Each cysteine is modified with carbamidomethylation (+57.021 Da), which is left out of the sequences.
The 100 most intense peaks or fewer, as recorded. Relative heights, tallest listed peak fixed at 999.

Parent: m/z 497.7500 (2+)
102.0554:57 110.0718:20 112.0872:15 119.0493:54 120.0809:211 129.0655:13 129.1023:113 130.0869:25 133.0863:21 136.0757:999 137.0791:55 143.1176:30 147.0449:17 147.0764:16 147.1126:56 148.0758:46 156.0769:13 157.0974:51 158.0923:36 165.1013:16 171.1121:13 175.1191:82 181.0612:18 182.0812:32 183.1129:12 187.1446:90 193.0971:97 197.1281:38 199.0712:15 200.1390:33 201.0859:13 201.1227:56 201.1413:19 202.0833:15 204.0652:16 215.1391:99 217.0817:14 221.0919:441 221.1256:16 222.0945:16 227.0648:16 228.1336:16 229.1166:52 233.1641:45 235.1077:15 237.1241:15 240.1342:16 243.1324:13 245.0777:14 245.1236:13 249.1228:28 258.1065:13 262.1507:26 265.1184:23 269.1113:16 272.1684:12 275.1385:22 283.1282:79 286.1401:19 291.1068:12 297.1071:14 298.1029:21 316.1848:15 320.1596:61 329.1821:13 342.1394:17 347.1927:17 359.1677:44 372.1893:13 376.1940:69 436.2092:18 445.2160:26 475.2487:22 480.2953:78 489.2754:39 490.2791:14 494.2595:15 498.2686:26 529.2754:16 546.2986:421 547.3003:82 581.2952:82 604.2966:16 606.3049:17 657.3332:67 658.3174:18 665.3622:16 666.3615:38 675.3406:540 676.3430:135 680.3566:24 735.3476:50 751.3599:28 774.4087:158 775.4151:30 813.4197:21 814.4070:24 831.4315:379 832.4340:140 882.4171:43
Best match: YGVEGLNSR
Reliability: 0.99
Molecular formula: C42H67N13O15
Monoisotopic mass: 993.4880 Da
Precursor error: -2.5 ppm
Explained intensity: 71%
Neutral mass: 993.485 Da
Annotation:
| m/z | ion |
|---|---|
| 102.0554 | immonium E |
| 112.0872 | immonium R-17 |
| 129.1023 | GV-28 internal |
| 136.0757 | immonium Y |
| 137.0791 | immonium Y iso1 |
| 143.1176 | GL-28 internal |
| 157.0974 | GV internal |
| 158.0923 | y1-17 |
| 171.1121 | GL internal |
| 175.1191 | y1 |
| 193.0971 | a2 |
| 200.1390 | LN-28 internal |
| 201.1227 | VE-28 internal |
| 202.0833 | NS internal |
| 221.0919 | b2 |
| 222.0945 | b2 iso1 |
| 228.1336 | LN internal |
| 229.1166 | VE internal |
| 245.1236 | y2-17 |
| 262.1507 | y2 |
| 286.1401 | GVE internal |
| 320.1596 | b3 |
| 359.1677 | y3-17 |
| 372.1893 | GLNS internal |
| 376.1940 | y3 |
| 489.2754 | y4 |
| 490.2791 | y4 iso1 |
| 529.2754 | y5-17 |
| 546.2986 | y5 |
| 547.3003 | y5 iso1 |
| 657.3332 | y6-18 |
| 658.3174 | y6-17 |
| 675.3406 | y6 |
| 676.3430 | y6 iso1 |
| 774.4087 | y7 |
| 775.4151 | y7 iso1 |
| 813.4197 | y8-18 |
| 814.4070 | y8-17 |
| 831.4315 | y8 |
| 832.4340 | y8 iso1 |

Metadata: Protease for the digest: trypsin. Fragment spectra were generated by HCD and measured on Q Exactive HF.